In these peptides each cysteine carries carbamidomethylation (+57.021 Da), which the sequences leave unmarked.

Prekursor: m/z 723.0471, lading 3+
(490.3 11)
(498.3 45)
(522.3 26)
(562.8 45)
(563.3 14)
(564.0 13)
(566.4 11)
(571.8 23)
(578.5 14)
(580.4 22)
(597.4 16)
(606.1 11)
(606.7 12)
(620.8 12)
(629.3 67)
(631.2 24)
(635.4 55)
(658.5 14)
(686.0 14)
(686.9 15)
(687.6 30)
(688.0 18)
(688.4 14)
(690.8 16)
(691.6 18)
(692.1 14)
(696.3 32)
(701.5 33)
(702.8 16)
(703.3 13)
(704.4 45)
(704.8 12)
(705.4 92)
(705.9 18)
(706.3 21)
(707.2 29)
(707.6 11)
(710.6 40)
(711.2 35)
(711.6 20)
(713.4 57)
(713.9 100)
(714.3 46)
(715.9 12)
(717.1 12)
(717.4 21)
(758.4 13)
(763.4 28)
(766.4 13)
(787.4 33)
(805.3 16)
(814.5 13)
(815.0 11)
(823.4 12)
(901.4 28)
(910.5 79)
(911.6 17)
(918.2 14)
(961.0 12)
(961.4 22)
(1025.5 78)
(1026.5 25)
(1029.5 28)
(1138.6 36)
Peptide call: FVSRPAENKLDFQLEAFR
Confidence in the match: confident
Modified residues: none; Formula: C99H151N27O28; Precursor mass error: -1.3 ppm; Explained intensity: 38%; Backbone bonds with an ion: 10 of 17; Order taken from the database: F1-V2, S3-R4, P5-E7, E15-R18
Ion assignments: y7 910.5, y8 1025.5, b11^2 629.3, y5 635.4, b10-H2O^2 562.8, y9 1138.6, b7 787.4, y6 763.4, b8 901.4, b9 1029.5, y4 522.3, y8 iso1 1026.5, b10^2 571.8, y7 iso1 911.6, b12^2 702.8, y11^2 690.8, precursor-H2O^3 717.1, b14^2 823.4, y16^2 961.0, b4 490.3

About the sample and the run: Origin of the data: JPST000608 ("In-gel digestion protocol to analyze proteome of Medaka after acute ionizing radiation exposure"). Adult wild-type Medaka were either sham-exposed or acutely exposed to 0.5 Gy of caesium-137 gamma radiation, then dissected 24 h later into carcasses, organs and intestines. Tissue proteomes were compared by SDS-PAGE lane fractionation, in-gel tryptic digestion and LC-MS/MS to find radiation-responsive proteins. The proteins had been digested by trypsin. Low-resolution MS/MS; allow 0.5 m/z on fragment masses.